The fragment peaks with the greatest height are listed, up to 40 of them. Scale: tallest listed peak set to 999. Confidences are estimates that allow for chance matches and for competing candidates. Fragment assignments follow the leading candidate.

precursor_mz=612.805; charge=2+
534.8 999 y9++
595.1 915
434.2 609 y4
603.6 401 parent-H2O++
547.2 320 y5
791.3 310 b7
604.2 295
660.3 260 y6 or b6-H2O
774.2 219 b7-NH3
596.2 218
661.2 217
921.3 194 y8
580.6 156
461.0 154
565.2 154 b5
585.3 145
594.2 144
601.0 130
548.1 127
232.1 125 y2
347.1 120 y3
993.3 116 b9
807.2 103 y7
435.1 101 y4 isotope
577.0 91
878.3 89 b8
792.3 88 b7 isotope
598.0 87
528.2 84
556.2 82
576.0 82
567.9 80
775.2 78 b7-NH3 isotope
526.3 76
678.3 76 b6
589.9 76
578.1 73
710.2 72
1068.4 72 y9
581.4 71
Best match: GVFNM(ox)LLSDGR
Certainty: secure, 99%
Not ruled out: none
Mods: oxidation on M5 | Calculated monoisotopic mass: 1223.5969 Da | Intensity explained: 57% | Bonds covered: 8 of 10 | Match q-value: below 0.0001 | Source protein: Putative glutamine amidotransferase YafJ (yafJ, Q47147) | Organism: Escherichia coli | Order not shown by the fragments: G1-V2, G10-R11

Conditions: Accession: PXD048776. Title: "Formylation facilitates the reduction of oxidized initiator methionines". The sample was prepared from Escherichia coli. Enzymatic digestion was performed using trypsin. How were the ions fragmented? By CID. Low-resolution MS/MS; allow 0.5 m/z on fragment masses.